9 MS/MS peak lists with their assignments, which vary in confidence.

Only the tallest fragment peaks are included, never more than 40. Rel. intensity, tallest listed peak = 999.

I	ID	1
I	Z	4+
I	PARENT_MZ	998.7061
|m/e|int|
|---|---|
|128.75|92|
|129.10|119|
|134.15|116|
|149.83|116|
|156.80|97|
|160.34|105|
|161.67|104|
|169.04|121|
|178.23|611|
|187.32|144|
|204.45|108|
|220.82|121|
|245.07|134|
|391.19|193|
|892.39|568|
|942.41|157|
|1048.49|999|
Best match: FKAPESAAAGNDATAAGTTVAPIAEEEDEEGVDETGVDEK (0.60)
Annotation:
| m/z | ion |
|---|---|
| 129.10 | y1-H2O |
| 245.07 | int ED |
| 391.19 | y3 |
| 892.39 | y8 |
| 1048.49 | y10 |

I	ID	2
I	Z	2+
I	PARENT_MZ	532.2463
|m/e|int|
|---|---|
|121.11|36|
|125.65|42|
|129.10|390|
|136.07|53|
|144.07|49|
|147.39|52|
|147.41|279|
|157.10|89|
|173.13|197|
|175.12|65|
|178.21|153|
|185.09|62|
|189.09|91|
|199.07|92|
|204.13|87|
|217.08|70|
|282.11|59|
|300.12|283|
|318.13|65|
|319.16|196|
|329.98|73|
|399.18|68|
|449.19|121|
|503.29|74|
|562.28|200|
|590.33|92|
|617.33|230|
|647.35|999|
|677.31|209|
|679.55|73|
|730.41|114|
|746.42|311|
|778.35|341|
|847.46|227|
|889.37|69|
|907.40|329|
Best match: GVETDLC(cam)NR (0.98)
Annotation:
| m/z | ion |
|---|---|
| 129.10 | a2 |
| 157.10 | b2 |
| 175.12 | y1 |
| 449.19 | y3 |
| 562.28 | y4 |
| 677.31 | y5 |
| 778.35 | y6 |
| 889.37 | b8 |
| 907.40 | y7 |

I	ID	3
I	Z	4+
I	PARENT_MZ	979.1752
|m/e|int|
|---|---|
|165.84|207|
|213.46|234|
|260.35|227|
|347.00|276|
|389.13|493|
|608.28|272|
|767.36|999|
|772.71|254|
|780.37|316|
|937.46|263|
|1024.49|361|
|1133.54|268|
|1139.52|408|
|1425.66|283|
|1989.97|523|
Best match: SDADVQDVSYHTPENTNDTAAQEANTDSGISSMSVEK (0.60)
Annotation:
| m/z | ion |
|---|---|
| 389.13 | b4 |
| 767.36 | y7 |
| 937.46 | y9 |
| 1024.49 | y10 |
| 1139.52 | y11 |
| 1425.66 | y14 |

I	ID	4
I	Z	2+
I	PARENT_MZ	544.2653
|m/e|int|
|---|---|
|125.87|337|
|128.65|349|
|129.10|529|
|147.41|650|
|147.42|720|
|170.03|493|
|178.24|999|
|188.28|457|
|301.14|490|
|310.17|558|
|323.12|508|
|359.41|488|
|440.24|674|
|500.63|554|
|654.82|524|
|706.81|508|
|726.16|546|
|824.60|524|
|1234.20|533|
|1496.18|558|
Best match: unidentified

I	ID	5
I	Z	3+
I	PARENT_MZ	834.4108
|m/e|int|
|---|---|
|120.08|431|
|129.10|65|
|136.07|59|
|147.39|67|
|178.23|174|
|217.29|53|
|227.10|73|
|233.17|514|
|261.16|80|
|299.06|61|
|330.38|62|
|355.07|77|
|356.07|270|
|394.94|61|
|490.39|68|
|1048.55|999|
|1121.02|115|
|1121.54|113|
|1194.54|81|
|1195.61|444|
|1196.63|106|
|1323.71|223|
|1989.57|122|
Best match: FLSDENETELKFPTFLSAQER (0.35); FISDENETELKFPTFLSAQER (0.25)
Annotation for the first candidate:
| m/z | ion |
|---|---|
| 120.08 | imm F |
| 233.17 | a2 |
| 261.16 | b2 |
| 1048.55 | y9 |
| 1121.02 | y19^2+ |
| 1195.61 | y10 |
| 1323.71 | y11 |

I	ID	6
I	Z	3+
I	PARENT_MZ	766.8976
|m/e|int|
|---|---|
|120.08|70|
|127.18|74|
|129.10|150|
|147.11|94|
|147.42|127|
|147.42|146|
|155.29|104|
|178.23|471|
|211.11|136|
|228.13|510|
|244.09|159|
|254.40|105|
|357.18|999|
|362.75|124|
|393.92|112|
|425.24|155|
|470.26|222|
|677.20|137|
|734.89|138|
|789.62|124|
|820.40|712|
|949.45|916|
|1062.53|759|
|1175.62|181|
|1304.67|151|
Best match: unidentified

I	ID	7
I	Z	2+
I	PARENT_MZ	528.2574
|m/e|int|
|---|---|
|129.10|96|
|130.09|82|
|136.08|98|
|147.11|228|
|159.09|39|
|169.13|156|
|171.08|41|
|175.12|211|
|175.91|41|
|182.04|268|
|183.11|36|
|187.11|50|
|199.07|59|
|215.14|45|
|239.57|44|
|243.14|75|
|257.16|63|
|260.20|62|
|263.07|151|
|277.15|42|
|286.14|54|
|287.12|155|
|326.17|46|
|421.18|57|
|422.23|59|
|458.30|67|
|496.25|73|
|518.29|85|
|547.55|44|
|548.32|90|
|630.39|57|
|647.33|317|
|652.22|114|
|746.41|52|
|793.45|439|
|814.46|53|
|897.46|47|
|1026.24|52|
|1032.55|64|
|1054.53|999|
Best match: DM(ox)YEQILK (0.75)
Annotation:
| m/z | ion |
|---|---|
| 129.10 | y1-H2O |
| 130.09 | y1-NH3 |
| 136.08 | imm Y |
| 147.11 | y1 |
| 199.07 | b2-CH4SO |
| 260.20 | y2 |
| 263.07 | b2 |
| 496.25 | prec-CH4SO^2+ |
| 630.39 | y5 |
| 793.45 | y6 |

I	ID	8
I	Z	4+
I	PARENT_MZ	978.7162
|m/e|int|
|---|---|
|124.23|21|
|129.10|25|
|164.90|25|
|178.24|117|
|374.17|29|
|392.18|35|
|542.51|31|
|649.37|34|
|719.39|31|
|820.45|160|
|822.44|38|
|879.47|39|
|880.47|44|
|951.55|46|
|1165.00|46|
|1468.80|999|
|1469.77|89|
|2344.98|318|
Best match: EYVLLHENSKDDAQDDDNQDVPPLGANVTTTEQLK (0.60)
Annotation:
| m/z | ion |
|---|---|
| 129.10 | y1-H2O |
| 374.17 | b3-H2O |
| 392.18 | b3 |
| 719.39 | y6 |
| 820.45 | y7 |
| 1468.80 | y14 |
| 2344.98 | b20 |

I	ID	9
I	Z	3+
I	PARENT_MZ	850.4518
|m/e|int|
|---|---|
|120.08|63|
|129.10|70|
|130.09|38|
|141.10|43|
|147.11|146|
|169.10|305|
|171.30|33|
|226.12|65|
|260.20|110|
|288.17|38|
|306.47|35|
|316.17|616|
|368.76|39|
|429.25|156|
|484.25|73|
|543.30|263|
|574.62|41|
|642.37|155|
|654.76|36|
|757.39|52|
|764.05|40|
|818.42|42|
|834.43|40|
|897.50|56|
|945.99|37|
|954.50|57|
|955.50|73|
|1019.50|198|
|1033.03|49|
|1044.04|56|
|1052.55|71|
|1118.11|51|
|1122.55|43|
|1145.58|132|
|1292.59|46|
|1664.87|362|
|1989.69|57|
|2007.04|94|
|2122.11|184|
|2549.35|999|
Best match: KPLISNPDSAENSVRELGVRPDR (0.35)
Annotation:
| m/z | ion |
|---|---|
| 543.30 | y4 |
| 642.37 | y5 |
| 834.43 | y15-NH3^2+ |
| 945.99 | b18-NH3^2+ |
| 954.50 | b18^2+ |
| 2007.04 | b19 |
| 2549.35 | prec |

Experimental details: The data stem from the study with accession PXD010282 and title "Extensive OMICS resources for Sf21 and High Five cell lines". Species listed for the study: Spodoptera frugiperda and Trichoplusia ni. The enzyme used for digestion was trypsin. The peak lists were processed by MaxQuant, which moves fragments of known charge to their 1+ m/z.